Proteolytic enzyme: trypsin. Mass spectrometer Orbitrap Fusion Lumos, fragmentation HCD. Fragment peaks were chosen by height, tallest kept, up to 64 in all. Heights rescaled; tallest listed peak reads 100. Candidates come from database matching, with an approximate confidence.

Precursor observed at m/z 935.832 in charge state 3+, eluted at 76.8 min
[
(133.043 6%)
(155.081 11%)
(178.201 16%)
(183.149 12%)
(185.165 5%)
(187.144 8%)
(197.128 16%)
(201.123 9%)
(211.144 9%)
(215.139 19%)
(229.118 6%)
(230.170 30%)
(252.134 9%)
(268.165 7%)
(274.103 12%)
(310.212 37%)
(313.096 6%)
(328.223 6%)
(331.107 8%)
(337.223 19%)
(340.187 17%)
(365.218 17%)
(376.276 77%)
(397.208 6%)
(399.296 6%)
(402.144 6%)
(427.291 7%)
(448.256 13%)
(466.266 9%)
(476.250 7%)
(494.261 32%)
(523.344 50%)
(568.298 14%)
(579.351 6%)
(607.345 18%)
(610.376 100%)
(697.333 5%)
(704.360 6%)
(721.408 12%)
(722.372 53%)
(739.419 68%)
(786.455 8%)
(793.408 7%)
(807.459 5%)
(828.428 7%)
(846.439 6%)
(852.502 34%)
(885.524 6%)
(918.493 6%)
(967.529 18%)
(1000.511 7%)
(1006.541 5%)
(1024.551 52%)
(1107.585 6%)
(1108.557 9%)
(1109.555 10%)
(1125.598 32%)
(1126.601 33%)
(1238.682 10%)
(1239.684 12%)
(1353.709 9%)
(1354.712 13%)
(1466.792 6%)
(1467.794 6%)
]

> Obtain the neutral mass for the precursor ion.
Mass (neutral) 2804.474 Da, computed as (m/z − 1.00728) × 3.

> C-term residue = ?
Lysine (K).

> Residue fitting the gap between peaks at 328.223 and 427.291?
Observed difference: 99.068. Matching residue: valine (V). Residue mass: 99.068.

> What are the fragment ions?
  610.38 y3+
  376.28 y1+
  739.42 y4+
  1024.55 y7+
  523.34 y2+
  310.21 b3-H2O+
  852.50 y5+
  1126.60 y8+ isotope
  1125.60 y8+
  494.26 int. PGPLE
  230.17 tag ion
  215.14 b2+
  967.53 y6+
  607.35 int. PGPLEL
  365.22 int. PGPL
  340.19 int. PLE
  197.13 b2-H2O+
  568.30 int. PLELD
  1354.71 y10+ isotope
  274.10 int. TGD
  1239.68 y9+ isotope
  183.15 int. PL-CO
  721.41 y4-H2O+
  155.08 int. PG
  1238.68 y9+
  211.14 int. PL
  201.12 int. LD-CO
  1353.71 y10+
  252.13 int. PGP
  187.14 a2+
  268.17 int. GPL
  1000.51 b10+
  427.29 b4+
  828.43 b8-H2O+
  328.22 b3+
  1107.59 y8-H2O+
  1467.79 y11+ isotope
  229.12 int. LD
  133.04 C(cam) immonium
  1466.79 y11+
  397.21 int. GPLE
  399.30 a4+
  846.44 b8+
  1006.54 y7-H2O+

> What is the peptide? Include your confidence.
LTLVC(+57.02)STAPGPLELDLTGDLESFK(+229.16)
P(correct): 0.99

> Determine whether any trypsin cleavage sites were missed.
None.

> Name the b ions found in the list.
b2, b3, b4, b8 and b10.

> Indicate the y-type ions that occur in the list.
y1, y2, y3, y4, y5, y6, y7, y8, y9, y10 and y11.